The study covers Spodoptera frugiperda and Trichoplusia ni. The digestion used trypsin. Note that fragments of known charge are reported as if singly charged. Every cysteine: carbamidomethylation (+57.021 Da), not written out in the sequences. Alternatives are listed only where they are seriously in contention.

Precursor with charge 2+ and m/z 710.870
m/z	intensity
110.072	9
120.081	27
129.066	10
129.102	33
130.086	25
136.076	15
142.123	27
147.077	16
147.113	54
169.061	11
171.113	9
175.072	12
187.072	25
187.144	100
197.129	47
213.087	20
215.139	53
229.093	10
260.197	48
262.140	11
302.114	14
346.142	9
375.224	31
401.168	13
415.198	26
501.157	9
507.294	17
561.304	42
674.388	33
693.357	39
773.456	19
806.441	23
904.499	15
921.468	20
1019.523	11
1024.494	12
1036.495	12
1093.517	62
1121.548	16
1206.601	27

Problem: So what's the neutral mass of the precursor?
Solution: Subtract 1.00728 from the m/z and multiply the result by 2: 1419.725 Da.

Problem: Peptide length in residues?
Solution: 13 residues.

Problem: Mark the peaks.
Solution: y1 +K = 147.113, y4 +NFV = 507.294, y6 +GE = 693.357, y7 +L = 806.441, y8 +D = 921.468, y9 +D = 1036.495, y10 +G = 1093.517, y11 +L = 1206.601, b2 +IT = 215.139, y1-18 = 129.102, y1-17 = 130.086, b2-18 = 197.129, a2 = 187.144, internal GE-18 = 169.061, internal LG = 171.113, internal GE = 187.072, internal LGDD = 401.168, immonium F = 120.081

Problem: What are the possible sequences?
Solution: ITLGDDLGENFVK
Assignment confidence: high